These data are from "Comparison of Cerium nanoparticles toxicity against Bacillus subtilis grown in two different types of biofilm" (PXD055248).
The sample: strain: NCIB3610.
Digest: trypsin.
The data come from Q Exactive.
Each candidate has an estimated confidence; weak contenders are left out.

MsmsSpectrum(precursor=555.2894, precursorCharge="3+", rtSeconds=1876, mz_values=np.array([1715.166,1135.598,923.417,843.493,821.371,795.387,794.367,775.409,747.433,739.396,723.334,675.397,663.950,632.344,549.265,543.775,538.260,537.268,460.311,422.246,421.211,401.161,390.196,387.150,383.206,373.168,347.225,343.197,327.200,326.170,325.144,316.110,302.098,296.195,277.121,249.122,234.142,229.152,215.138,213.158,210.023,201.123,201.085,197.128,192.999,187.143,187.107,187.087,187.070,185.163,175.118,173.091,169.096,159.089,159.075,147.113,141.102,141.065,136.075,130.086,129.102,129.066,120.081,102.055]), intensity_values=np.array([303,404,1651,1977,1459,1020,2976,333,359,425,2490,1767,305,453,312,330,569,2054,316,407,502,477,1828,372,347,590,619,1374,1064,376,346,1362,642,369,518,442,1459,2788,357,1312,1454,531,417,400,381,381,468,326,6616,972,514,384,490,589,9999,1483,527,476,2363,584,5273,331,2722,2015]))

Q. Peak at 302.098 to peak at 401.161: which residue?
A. They sit 99.063 apart, and that matches valine (V) (residue mass 99.068).

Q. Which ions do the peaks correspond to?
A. 147.113 (y1), 234.142 (y2), 347.225 (y3), 460.311 (y4), 675.397 (y6), 843.493 (y8), 422.246 (y8²⁺), 1135.598 (y10), 632.344 (y11²⁺), 739.396 (y13²⁺), 187.070 (b2), 302.098 (b3), 401.161 (b4), 821.371 (b7), 129.102 (y1-H2O), 130.086 (y1-NH3), 159.075 (a2), 373.168 (a4), 141.102 (PA-CO internal), 169.096 (PA internal), 187.143 (TL-CO internal), 197.128 (TL-H2O internal), 201.123 (LS internal), 215.138 (TL internal), 343.197 (DVK internal), 102.055 (immonium E), 136.075 (immonium Y)

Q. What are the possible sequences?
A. N(+0.98)ADVKYEPANTLLSK
Est. probability: 90%

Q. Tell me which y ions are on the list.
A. y1, y2, y3, y4, y6, y8, y10, y11 and y13.

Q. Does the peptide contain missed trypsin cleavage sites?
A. The sequence shows 1: after K5.